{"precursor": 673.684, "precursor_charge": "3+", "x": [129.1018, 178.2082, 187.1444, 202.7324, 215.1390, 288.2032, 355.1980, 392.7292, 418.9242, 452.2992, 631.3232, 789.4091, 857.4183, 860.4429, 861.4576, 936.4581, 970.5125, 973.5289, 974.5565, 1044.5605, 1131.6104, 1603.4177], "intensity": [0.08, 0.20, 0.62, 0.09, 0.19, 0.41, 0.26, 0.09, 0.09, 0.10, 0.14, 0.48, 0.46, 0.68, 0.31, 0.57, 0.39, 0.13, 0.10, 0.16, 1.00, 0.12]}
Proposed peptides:
  RIDM[Oxidation]VPELLSSNLC[Carbamidomethyl]SLR (90%)
PTMs: oxidation on M4 and carbamidomethylation on C14
Formula: C84H147N25O28S2
Theoretical neutral mass: 2018.0289 Da
Intensity explained: 30%
Backbone bonds with an ion: 5 of 16
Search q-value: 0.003
Protein match: Protein DIS3 homolog (LOC113500872, A0A7E5WAB7)
Neutral mass: 2018.030 Da
Peak identities: y2+ (288.20), y8+ (936.46), b5+ (631.32), b7+ (857.42), b8+ (970.51)

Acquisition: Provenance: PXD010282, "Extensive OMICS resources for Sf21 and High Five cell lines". The study's record names Spodoptera frugiperda and Trichoplusia ni. Conditions of this sample: strain: High Five; material: cells; extract: tryptic peptides, high pH reversed-phase prefractionated; method: MaxQuant Andromeda peak list, HCD FTMS. Digested with trypsin. Peaks come from MaxQuant's processed lists, in which most multiply charged fragments are given as 1+.